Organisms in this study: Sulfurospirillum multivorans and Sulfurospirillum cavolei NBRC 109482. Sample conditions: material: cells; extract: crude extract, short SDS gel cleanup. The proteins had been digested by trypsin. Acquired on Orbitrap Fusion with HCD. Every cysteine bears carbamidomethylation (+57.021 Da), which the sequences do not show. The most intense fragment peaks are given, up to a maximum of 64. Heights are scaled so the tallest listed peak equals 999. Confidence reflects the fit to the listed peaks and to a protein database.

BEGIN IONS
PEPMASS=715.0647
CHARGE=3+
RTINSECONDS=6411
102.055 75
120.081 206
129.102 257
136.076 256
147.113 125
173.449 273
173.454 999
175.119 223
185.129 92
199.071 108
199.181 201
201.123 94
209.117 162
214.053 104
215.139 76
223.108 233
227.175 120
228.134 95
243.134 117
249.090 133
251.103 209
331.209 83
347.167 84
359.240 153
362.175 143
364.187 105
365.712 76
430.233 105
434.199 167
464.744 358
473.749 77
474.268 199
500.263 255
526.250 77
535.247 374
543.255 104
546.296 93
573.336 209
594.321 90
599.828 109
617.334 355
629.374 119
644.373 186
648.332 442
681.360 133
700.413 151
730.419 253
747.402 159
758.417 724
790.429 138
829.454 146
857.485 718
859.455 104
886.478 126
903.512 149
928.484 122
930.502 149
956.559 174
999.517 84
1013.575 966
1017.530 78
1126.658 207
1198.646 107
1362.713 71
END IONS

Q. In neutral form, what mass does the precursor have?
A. First m/z − 1.00728, then × 3: 2142.172 Da.

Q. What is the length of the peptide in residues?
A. Peptide length = 21 residues.

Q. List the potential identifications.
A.
  TM[Oxidation]LLAAIESALGVVNAVDIAR (99%)

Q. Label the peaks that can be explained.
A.
- 102.06: immonium E
- 175.12: y1
- 185.13: internal LA
- 199.18: internal LL-CO
- 215.14: internal IE-CO
- 227.18: internal LL
- 243.13: internal IE
- 249.09: b2
- 359.24: y3
- 362.18: b3
- 474.27: y4
- 546.30: b5
- 573.34: y5
- 617.33: b6
- 644.37: y6
- 730.42: b7
- 758.42: y7
- 857.49: y8
- 859.46: b8
- 928.48: b9-H2O
- 956.56: y9
- 999.52: b10-H2O
- 1013.58: y10
- 1017.53: b10
- 1126.66: y11